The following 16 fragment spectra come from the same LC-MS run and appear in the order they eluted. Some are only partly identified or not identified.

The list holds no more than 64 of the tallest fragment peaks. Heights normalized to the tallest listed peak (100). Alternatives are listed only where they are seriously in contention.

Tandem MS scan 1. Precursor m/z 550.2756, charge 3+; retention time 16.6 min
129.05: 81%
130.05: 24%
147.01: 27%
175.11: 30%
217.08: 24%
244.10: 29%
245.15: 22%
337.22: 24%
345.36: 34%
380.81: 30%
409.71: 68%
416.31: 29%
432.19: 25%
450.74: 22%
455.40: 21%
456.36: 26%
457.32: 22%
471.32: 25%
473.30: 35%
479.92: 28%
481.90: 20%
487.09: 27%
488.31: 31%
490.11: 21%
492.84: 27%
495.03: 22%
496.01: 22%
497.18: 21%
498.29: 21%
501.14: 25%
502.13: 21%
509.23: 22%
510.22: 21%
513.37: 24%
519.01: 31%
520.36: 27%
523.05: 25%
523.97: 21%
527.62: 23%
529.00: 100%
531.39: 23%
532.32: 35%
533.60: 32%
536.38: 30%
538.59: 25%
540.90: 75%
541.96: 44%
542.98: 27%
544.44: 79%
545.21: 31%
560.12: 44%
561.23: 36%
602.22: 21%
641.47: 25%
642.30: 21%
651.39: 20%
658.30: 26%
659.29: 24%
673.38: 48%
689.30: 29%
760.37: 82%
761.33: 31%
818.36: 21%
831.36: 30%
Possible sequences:
  [Carbamidomethyl]-M[Oxidation]REAQEASLQEKR - 0.40
  M[Oxidation]RE[Carbamidomethyl]AQEASLQEKR - 0.30
These differ only in where the modification sits.
Neutral mass: 1647.805 Da
Fragment matches, assuming the first:
ion	m/z
y1	175.11
y3	432.19
y5	673.38
y5^2	337.22
y6	760.37
y6^2	380.81
y7	831.36
y7^2	416.31
b3	490.11
b5	689.30
b5^2	345.36
b6	818.36
b6^2	409.71
precursor-H2O^3	544.44
y6 isotope	761.33

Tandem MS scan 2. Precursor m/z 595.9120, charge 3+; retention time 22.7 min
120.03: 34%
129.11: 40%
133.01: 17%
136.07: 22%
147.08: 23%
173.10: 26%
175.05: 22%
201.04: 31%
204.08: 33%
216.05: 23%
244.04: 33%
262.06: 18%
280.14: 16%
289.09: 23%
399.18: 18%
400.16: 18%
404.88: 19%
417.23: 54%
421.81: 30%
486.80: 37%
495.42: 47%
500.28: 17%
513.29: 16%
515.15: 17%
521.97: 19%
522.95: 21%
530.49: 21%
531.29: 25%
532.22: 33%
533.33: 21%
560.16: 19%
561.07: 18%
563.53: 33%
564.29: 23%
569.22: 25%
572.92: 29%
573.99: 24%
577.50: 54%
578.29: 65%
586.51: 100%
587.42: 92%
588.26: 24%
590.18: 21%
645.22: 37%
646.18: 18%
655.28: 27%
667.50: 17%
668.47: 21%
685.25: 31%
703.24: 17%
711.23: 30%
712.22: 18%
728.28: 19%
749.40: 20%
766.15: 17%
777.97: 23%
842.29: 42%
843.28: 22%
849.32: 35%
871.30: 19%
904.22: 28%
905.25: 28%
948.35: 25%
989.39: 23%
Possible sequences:
  C[Carbamidomethyl]AGYC[Carbamidomethyl]DTSSVATH[Carbamidomethyl]GDK - 0.70
Neutral mass: 1784.714 Da
Fragment matches:
ion	m/z
y1	147.08
y2	262.06
y4	513.29
y6	685.25
y8	871.30
y10^2	530.49
y13^2	749.40
y14^2	777.97
b3	289.09
b11^2	586.51
y1-H2O	129.11
a1	133.01
a2	204.08
precursor-H2O^3	590.18
imm(Y)	136.07

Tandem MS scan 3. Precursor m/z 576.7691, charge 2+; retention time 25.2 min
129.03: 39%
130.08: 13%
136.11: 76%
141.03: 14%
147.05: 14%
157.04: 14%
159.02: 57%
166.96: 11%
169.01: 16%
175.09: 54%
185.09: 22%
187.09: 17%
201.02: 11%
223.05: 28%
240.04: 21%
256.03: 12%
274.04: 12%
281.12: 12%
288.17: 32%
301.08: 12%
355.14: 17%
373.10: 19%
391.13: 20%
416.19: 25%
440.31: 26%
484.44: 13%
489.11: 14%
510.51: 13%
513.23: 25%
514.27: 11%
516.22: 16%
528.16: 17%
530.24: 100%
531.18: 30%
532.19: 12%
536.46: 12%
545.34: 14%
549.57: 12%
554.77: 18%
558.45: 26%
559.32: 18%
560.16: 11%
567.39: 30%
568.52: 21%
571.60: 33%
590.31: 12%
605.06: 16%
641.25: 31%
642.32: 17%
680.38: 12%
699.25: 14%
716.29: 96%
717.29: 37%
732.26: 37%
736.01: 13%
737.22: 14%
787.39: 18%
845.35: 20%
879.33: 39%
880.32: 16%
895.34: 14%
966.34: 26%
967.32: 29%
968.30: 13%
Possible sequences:
  EGSYE[Carbamidomethyl]NQIR - 0.90
Elemental formula: C47H73N15O19
Theoretical neutral mass: 1151.5207 Da
Protein: Tropomyosin (A0A913Y901)
Position in protein: 176-184
Neutral mass: 1151.524 Da
Residues the ladder does not order: E1-G2
Fragment matches:
ion	m/z
y1	175.09
y2	288.17
y3	416.19
y4	530.24
y5	716.29
y6	879.33
y6^2	440.31
y7	966.34
b2	187.09
b3	274.04
b6	737.22
y1-H2O	157.04
y4-NH3	513.23
y5-NH3	699.25
b2-H2O	169.01
b3-H2O	256.03
b5-H2O	605.06
a2	159.02
precursor-H2O^2	567.39
imm(Y)	136.11
y4-NH3 isotope	514.27
y4 isotope	531.18
y5 isotope	717.29
y6 isotope	880.32

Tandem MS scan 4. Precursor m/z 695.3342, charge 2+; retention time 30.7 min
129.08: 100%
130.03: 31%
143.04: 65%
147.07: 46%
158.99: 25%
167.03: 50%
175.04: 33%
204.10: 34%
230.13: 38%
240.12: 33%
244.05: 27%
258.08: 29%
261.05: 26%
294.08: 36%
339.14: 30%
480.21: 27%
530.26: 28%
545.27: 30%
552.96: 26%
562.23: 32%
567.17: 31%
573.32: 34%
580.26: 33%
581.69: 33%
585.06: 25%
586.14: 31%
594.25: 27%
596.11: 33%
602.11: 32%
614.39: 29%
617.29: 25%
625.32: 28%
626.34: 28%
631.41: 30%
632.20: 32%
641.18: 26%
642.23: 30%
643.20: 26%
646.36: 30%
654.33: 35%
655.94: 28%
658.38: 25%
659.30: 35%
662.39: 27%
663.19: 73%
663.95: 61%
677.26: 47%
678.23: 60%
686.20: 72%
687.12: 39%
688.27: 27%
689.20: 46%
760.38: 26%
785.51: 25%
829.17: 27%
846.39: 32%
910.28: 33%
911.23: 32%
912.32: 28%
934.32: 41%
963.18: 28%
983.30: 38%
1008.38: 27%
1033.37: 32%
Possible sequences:
  NNGH[Carbamidomethyl]SPTFAIM[Oxidation]K - 0.55
  [Carbamidomethyl]-NNGHSPTFAIM[Oxidation]K - 0.15
These differ only in where the modification sits.
Neutral mass: 1388.654 Da
Fragment matches, assuming the first:
ion	m/z
y1	147.07
y2	294.08
y5	625.32
y8	910.28
y9^2	552.96
b4	480.21
b5	567.17
b9	983.30
y1-H2O	129.08
a3	258.08
precursor-H2O^2	686.20

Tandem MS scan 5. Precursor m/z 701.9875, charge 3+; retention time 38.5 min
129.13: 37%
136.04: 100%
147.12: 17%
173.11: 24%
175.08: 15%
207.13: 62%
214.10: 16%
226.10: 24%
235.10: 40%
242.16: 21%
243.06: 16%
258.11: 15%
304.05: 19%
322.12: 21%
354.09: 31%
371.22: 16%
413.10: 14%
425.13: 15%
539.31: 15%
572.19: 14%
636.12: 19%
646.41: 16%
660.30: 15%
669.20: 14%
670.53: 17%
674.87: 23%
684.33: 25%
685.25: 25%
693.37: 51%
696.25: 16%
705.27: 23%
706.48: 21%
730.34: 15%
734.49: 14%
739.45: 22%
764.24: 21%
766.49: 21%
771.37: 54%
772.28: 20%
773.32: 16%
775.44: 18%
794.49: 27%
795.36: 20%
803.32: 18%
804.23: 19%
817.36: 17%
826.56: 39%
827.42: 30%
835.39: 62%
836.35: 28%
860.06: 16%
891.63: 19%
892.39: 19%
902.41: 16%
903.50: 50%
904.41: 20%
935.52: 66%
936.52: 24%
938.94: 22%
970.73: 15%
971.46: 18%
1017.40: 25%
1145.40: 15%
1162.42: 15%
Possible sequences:
  YASLQEDYNKAQQD[Carbamidomethyl]M[Oxidation]AR - 0.40
  YASLQED[Carbamidomethyl]YNKAQQDM[Oxidation]AR - 0.20
  YASLQE[Carbamidomethyl]DYNKAQQDM[Oxidation]AR - 0.10
These differ only in where the modification sits.
Neutral mass: 2102.941 Da
Fragment matches, assuming the first:
ion	m/z
y1	175.08
y5	693.37
y7	892.39
y12^2	771.37
y13^2	835.39
y15^2	935.52
b2	235.10
b3	322.12
y6-H2O	803.32
y6-NH3	804.23
y13-H2O^2	826.56
b3-H2O	304.05
a2	207.13
precursor-H2O^3	696.25
imm(Y)	136.04

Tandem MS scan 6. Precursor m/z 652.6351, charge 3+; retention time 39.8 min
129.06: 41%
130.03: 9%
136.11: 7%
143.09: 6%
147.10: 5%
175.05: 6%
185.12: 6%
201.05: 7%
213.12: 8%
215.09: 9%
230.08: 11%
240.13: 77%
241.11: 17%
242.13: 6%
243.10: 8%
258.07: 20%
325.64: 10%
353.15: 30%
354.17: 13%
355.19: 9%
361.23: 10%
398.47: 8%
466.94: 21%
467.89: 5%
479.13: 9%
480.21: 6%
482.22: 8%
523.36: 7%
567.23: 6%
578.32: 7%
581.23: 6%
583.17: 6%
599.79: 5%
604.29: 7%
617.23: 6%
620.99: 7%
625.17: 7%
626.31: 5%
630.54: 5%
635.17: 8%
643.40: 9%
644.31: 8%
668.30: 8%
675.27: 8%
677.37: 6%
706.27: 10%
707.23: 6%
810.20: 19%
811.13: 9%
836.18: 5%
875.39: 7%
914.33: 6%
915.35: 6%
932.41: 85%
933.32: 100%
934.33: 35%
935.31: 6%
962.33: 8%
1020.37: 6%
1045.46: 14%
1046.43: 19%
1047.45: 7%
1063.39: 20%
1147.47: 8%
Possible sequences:
  EEGGNFAIDSNSGQVSVDK picked at isotope +3 - 0.25
  EEGGN[Deamidated]FAIDSNSGQVSVDK picked at isotope +2 - 0.15
A deamidated peptide is hard to tell from a heavier isotope of the unmodified one.
Neutral mass: 1954.883 Da (M+3 peak)
Fragment matches, assuming the first:
ion	m/z
y1	147.10
y3	361.23
y6	675.27
b7^2	353.15
y1-H2O	129.06
b6-NH3	617.23
y9^2 or b9^2	466.94
y9 or b9	933.32

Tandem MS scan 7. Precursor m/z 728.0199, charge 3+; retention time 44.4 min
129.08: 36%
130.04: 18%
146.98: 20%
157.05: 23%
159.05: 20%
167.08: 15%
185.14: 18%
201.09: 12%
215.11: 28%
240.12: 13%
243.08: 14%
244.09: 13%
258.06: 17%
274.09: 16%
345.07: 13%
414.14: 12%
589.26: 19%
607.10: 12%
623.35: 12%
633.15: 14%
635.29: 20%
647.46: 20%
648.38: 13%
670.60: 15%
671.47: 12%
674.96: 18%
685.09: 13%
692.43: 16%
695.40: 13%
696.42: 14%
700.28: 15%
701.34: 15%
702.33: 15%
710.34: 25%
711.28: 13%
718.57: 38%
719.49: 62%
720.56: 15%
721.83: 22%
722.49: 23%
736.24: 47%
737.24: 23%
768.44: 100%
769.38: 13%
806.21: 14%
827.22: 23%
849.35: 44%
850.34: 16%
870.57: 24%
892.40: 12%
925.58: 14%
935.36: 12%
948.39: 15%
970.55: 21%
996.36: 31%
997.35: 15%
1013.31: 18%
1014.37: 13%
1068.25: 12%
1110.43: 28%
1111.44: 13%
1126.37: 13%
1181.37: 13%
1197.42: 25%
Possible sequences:
  ELAEKEDQILWH[Carbamidomethyl]ENNEK - 0.70
Neutral mass: 2181.038 Da
Fragment matches:
ion	m/z
y1	146.98
y5	633.15
y6	827.22
y7	1013.31
y8	1126.37
y13^2	870.57
y14^2	935.36
y15^2	970.55
y15^3	647.46
b2	243.08
b6	700.28
y1-H2O	129.08
y2-H2O	258.06
y7-NH3	996.36
a2	215.11
y9^3 or y6^2	414.14
imm(W)	159.05
y7-NH3 isotope	997.35
y7 isotope	1014.37

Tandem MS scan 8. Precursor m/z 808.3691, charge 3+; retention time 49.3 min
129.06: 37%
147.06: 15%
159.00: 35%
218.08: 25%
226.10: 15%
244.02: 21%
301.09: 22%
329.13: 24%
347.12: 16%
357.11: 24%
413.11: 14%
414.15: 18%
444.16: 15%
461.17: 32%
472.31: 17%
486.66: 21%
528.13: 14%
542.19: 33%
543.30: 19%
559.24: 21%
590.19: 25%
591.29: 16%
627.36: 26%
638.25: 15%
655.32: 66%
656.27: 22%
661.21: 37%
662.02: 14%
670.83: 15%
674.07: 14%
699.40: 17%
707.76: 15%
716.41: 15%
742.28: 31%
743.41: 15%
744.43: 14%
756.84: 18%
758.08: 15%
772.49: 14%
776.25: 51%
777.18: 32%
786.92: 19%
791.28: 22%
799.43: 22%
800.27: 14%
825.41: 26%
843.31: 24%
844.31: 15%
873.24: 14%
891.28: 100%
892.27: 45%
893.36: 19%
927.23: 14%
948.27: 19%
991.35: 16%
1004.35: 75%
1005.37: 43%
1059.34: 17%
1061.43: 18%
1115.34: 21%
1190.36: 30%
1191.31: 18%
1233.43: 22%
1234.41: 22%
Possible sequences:
  KLDGQISTM[Oxidation]QDE[Carbamidomethyl]LDDAENEAK - 0.55
  KLDGQISTM[Oxidation]QD[Carbamidomethyl]ELDDAENEAK - 0.10
  KLDGQISTM[Oxidation]QDELD[Carbamidomethyl]DAENEAK - 0.05
These differ only in where the modification sits.
Neutral mass: 2422.085 Da
Fragment matches, assuming the first:
ion	m/z
y1	147.06
y2	218.08
y3	347.12
y4	461.17
y5	590.19
y6	661.21
y7	776.25
y8	891.28
y9	1004.35
y10	1190.36
y13^2	791.28
b3	357.11
b4	414.15
b5	542.19
b6	655.32
b7	742.28
b8	843.31
b11	1233.43
y1-H2O	129.06
y4-NH3	444.16
b6-NH3	638.25
b8-H2O	825.41
a3 or y3-H2O	329.13
y8-H2O or b15-NH3^2	873.24
b6 isotope	656.27
y6 isotope	662.02
b7 isotope	743.41
y7 isotope	777.18
b8 isotope	844.31
y8 isotope	892.27
y10 isotope	1191.31

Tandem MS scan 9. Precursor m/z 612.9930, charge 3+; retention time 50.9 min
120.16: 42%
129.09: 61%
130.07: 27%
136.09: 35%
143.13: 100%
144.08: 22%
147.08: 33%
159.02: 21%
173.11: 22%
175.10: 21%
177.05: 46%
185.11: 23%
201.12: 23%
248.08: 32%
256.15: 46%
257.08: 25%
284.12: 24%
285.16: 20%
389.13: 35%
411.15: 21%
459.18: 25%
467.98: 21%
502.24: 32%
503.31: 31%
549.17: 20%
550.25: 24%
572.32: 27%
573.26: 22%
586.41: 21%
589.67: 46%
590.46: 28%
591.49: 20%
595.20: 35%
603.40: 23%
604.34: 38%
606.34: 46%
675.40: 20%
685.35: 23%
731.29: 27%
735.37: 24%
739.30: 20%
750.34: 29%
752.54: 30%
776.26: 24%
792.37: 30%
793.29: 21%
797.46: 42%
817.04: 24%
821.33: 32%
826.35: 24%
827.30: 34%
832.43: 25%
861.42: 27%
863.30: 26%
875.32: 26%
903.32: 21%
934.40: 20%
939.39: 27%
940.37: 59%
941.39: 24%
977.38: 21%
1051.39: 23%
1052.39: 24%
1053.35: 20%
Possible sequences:
  [Carbamidomethyl]-FEARPYIATTQIGQGK - 0.65
  FE[Carbamidomethyl]ARPYIATTQIGQGK - 0.05
These differ only in where the modification sits.
Neutral mass: 1835.957 Da
Fragment matches, assuming the first:
ion	m/z
y1	147.08
y4	389.13
y5	502.24
y7	731.29
y8	832.43
y9	903.32
y14^2	752.54
y15^2	817.04
b6	821.33
b6^2	411.15
b7	934.40
b7^2	467.98
b10^2	604.34
y1-H2O	129.09
a1	177.05
imm(F)	120.16
imm(Y)	136.09

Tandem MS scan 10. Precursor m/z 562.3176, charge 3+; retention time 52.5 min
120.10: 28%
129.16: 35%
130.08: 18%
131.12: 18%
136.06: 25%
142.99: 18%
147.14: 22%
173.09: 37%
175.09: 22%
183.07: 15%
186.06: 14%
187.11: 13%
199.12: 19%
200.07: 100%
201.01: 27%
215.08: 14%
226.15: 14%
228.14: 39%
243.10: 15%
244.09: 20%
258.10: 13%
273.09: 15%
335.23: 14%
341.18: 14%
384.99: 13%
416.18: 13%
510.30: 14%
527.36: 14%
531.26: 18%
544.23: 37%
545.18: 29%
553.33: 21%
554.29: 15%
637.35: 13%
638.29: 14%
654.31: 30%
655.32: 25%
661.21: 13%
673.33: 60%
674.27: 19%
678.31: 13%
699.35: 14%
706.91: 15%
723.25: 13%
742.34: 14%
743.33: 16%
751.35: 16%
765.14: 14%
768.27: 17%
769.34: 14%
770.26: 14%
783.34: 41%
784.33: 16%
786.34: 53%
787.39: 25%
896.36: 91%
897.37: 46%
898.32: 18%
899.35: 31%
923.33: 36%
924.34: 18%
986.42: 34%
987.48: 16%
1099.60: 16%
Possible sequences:
  [Carbamidomethyl]-TNANKISILEQQIR - 0.70
Neutral mass: 1683.931 Da
Fragment matches:
ion	m/z
y1	175.09
y3	416.18
y4	544.23
y5	673.33
y8	986.42
y9	1099.60
y12^2	706.91
b2	273.09
b6 or b12^2	699.35
y6-H2O or b7-H2O	768.27
y6 or b7	786.34
y7 or b8	899.35
y5 isotope	674.27
y8 isotope	987.48

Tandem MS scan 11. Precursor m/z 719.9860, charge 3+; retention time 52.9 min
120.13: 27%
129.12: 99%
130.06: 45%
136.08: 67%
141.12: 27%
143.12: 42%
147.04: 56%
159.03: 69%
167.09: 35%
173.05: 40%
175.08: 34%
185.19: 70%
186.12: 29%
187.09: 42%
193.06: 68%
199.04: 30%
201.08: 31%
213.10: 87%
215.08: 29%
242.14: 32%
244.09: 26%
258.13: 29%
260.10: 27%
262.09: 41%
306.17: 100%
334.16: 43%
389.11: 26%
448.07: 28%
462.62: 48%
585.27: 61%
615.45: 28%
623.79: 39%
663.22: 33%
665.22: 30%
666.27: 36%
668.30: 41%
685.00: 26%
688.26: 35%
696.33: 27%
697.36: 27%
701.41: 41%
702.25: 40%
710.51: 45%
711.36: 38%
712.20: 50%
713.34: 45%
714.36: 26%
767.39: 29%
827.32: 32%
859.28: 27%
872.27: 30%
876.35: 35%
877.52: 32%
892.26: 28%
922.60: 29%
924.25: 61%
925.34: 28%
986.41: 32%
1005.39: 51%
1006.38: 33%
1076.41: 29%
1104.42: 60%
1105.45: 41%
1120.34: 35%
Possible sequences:
  GEWVH[Carbamidomethyl]PEIDNPDYTADDK - 0.60
  [Carbamidomethyl]-GEWVHPEIDNPDYTADDK - 0.05
These differ only in where the modification sits.
Neutral mass: 2156.936 Da
Fragment matches, assuming the first:
ion	m/z
y1	147.04
y2	262.09
y4	448.07
y6	712.20
y7	827.32
y8	924.25
y16^2	986.41
b2	187.09
b7	892.26
b8	1005.39
b9	1120.34
y2-H2O	244.09
b5 or b11^2	666.27
imm(Y)	136.08
imm(W)	159.03
y8 isotope	925.34

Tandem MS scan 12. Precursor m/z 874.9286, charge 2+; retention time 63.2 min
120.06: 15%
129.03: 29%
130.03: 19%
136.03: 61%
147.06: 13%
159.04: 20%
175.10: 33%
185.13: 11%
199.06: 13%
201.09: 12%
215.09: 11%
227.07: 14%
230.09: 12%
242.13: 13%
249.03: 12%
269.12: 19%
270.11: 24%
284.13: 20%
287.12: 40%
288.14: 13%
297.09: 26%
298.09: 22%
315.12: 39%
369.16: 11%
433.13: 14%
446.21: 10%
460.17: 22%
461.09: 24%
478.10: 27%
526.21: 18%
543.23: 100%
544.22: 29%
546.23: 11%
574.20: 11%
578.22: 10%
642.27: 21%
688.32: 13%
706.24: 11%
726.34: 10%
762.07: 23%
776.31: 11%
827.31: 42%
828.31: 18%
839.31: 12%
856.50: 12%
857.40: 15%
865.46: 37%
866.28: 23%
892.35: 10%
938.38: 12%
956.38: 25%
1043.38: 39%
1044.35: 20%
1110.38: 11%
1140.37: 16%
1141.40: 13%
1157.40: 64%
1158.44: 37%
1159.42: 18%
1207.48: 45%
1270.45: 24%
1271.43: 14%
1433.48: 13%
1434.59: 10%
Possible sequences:
  QWYINSEGQVPGVDR picked at isotope +1 - 0.85
  QWYIN[Deamidated]SEGQVPGVDR - 0.15
A deamidated peptide is hard to tell from a heavier isotope of the unmodified one.
Elemental formula: C77H114N22O25
Theoretical neutral mass: 1746.8325 Da
Protein: P/Homo B domain-containing protein (A0A913X931)
Position in protein: 154-168
Neutral mass: 1747.843 Da (M+1 peak)
Residues the ladder does not order: Q1-W2, G8-Q9, G12-D14
Fragment matches, assuming the first:
ion	m/z
y1	175.10
y4	446.21
y5	543.23
y6	642.27
y8	827.31
y9	956.38
y10	1043.38
y11	1157.40
y12	1270.45
y13	1433.48
b2	315.12
b3	478.10
y5-NH3	526.21
y9-H2O	938.38
b2-H2O	297.09
b3-H2O	460.17
b3-NH3	461.09
b4-NH3	574.20
b5-NH3	688.32
a2	287.12
precursor-H2O^2	865.46
imm(Y)	136.03
imm(W)	159.04
y5 isotope	544.22
y8 isotope	828.31
y10 isotope	1044.35
y11 isotope	1158.44
y12 isotope	1271.43
y13 isotope	1434.59

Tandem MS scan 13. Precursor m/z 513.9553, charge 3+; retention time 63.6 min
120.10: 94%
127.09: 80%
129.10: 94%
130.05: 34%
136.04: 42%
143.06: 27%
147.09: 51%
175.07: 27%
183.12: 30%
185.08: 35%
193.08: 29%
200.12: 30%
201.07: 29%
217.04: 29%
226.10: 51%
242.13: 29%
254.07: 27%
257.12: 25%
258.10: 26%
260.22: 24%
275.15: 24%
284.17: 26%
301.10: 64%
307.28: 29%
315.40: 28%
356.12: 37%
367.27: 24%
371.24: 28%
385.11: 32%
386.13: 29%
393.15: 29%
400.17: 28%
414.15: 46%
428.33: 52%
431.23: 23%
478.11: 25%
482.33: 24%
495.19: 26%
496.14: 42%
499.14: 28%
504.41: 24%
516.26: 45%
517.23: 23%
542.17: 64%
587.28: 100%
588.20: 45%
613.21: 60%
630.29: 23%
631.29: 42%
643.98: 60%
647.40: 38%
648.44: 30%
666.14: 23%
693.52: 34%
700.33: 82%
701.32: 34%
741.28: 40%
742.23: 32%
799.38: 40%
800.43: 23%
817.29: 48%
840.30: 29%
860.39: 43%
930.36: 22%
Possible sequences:
  [Carbamidomethyl]-NELQAQVLALQQK - 0.60
  NE[Carbamidomethyl]LQAQVLALQQK - 0.10
These differ only in where the modification sits.
Neutral mass: 1538.844 Da
Fragment matches, assuming the first:
ion	m/z
y1	147.09
y2	275.15
y4	516.26
y5	587.28
y6	700.33
y7	799.38
y7^2	400.17
b2	301.10
b3	414.15
b4	542.17
b5	613.21
b5^2	307.28
b6	741.28
b6^2	371.24
b7	840.30
y2-H2O	257.12
y2-NH3	258.10
y3-H2O	385.11
y5 isotope	588.20
y6 isotope	701.32
y7 isotope	800.43

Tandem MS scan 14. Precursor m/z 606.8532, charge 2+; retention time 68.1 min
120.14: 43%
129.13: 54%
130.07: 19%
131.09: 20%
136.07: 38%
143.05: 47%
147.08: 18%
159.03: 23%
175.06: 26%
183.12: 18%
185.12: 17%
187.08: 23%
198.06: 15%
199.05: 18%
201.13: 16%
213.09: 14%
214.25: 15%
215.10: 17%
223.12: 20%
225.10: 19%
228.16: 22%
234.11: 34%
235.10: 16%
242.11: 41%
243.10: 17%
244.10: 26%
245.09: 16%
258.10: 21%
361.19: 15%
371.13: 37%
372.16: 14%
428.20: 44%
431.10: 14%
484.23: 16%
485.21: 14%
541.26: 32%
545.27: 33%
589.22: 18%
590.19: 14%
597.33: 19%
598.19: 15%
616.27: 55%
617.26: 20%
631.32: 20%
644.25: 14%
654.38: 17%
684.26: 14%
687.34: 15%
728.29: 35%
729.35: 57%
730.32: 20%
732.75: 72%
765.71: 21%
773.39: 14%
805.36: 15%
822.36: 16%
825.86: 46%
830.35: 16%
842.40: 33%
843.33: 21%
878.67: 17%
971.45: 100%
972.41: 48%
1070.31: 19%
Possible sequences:
  IQELLAALE[Carbamidomethyl]R - 0.90
Elemental formula: C53H93N15O17
Theoretical neutral mass: 1211.6874 Da
Neutral mass: 1211.692 Da
Residues the ladder does not order: I1-Q2, A7-L8
Fragment matches:
ion	m/z
y1	175.06
y2	361.19
y4	545.27
y5	616.27
y6	729.35
y7	842.40
y8	971.45
b2	242.11
b3	371.13
b4	484.23
b5	597.33
b2-NH3	225.10
y5 isotope	617.26
y6 isotope	730.32
y7 isotope	843.33
y8 isotope	972.41

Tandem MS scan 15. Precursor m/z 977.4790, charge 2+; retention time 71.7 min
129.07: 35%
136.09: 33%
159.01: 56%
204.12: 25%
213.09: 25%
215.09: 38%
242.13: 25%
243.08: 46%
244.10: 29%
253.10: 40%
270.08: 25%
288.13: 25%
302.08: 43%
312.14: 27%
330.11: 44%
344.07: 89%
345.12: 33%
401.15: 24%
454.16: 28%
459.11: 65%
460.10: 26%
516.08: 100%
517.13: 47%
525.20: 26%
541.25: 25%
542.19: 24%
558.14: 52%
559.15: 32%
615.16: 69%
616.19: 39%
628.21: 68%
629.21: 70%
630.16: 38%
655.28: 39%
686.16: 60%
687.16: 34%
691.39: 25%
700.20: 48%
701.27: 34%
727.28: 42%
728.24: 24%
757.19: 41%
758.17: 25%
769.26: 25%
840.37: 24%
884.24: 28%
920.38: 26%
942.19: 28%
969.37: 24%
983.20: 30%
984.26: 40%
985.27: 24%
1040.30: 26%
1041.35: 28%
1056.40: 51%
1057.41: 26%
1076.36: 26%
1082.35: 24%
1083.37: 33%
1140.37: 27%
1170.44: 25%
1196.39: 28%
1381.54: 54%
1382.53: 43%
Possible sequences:
  IESAGNPDLSEIVSSYSGK picked at isotope +1 - 0.99
Elemental formula: C83H133N21O33
Theoretical neutral mass: 1951.9375 Da
Protein: CCDC22 coiled-coil domain-containing protein (A0A913YCZ0)
Position in protein: 174-192
Neutral mass: 1952.943 Da (M+1 peak)
Residues the ladder does not order: G5-N6, P7-L9, Y16-S17, G18-K19
Fragment matches:
ion	m/z
y2	204.12
y4	454.16
y5	541.25
y6	628.21
y7	727.28
y8	840.37
y9	969.37
y10	1056.40
y13	1381.54
y13^2	691.39
y18^2	920.38
b2	243.08
b3	330.11
b4	401.15
b10	984.26
y1-H2O	129.07
b3-H2O	312.14
a2	215.09
a3	302.08
imm(Y)	136.09
y7 isotope	728.24
b10 isotope	985.27
y10 isotope	1057.41
y13 isotope	1382.53

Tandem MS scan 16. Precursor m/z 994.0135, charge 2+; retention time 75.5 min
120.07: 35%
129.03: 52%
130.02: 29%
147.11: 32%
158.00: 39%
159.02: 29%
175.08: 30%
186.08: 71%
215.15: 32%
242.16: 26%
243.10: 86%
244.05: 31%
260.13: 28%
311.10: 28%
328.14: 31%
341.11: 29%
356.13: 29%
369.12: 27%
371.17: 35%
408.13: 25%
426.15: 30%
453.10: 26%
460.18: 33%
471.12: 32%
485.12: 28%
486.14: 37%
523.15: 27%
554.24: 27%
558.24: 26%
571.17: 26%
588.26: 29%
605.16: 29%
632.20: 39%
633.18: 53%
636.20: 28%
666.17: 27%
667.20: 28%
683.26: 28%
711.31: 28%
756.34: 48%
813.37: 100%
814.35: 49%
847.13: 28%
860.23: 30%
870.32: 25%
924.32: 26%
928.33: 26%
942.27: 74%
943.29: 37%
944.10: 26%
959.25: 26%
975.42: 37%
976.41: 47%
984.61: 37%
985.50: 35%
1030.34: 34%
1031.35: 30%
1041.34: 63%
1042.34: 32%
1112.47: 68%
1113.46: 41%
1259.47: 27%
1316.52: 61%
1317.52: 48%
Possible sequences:
  [Carbamidomethyl]-GAGIDSLGFAVEGPAQAEIK - 0.55
Neutral mass: 1986.012 Da
Fragment matches:
ion	m/z
y1	147.11
y2	260.13
y4	460.18
y5	588.26
y7	756.34
y8	813.37
y9	942.27
y10	1041.34
y11	1112.47
y12	1259.47
y13	1316.52
b2	186.08
b3	243.10
b4	356.13
b5	471.12
b6	558.24
y1-H2O	129.03
y2-H2O	242.16
y5-NH3	571.17
y9-H2O	924.32
b5-H2O	453.10
b10-H2O	928.33
a2	158.00
a3	215.15
precursor-H2O^2	984.61
imm(F)	120.07
y8 isotope	814.35
y9 isotope	943.29
y10 isotope	1042.34
y11 isotope	1113.46
y13 isotope	1317.52

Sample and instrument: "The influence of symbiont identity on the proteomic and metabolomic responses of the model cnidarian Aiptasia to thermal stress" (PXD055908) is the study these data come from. The origin of the sample is Exaiptasia diaphana. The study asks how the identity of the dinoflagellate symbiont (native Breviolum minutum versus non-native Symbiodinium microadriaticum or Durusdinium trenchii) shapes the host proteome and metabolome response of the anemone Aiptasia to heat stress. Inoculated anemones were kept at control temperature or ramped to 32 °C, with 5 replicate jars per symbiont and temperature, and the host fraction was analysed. Recorded for this sample: material: host tissue fraction (symbionts removed). For digestion, trypsin was used. Tandem mass spectra were obtained on Orbitrap Fusion Lumos by means of HCD fragmentation. Fragments were measured at unit resolution, so match them within 0.5 m/z.